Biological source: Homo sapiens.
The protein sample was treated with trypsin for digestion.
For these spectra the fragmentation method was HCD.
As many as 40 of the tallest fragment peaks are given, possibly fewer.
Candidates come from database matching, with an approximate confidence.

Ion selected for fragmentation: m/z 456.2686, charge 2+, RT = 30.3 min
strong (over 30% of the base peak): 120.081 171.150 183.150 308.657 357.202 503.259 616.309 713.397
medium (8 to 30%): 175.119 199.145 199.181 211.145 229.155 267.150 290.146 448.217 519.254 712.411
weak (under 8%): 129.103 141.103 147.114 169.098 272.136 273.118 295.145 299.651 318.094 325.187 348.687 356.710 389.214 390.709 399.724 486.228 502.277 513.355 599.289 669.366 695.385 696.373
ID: VVPLNVN(deam)R (confidence 99%)
PTMs: deamidation on N7
Chemical formula: C40H70N12O12
Theoretical neutral mass: 910.5236 Da
Matched intensity: 58%
Source protein: Transmembrane protease serine 11A (TMPRSS11A, Q6ZMR5)
Protein's organism: Homo sapiens
Observed mass: 910.523 Da
Fragment ions: 171.150 [a2], 175.119 [y1], 183.150 [internal PL-CO], 199.145 [b2], 211.145 [internal PL], 272.136 [y2-H2O], 273.118 [y2-NH3], 290.146 [y2], 325.187 [internal PLN], 348.687 [y6-NH3^2], 357.202 [y6^2], 389.214 [y3], 486.228 [y4-NH3], 503.259 [y4], 696.373 [y6-NH3], 713.397 [y6]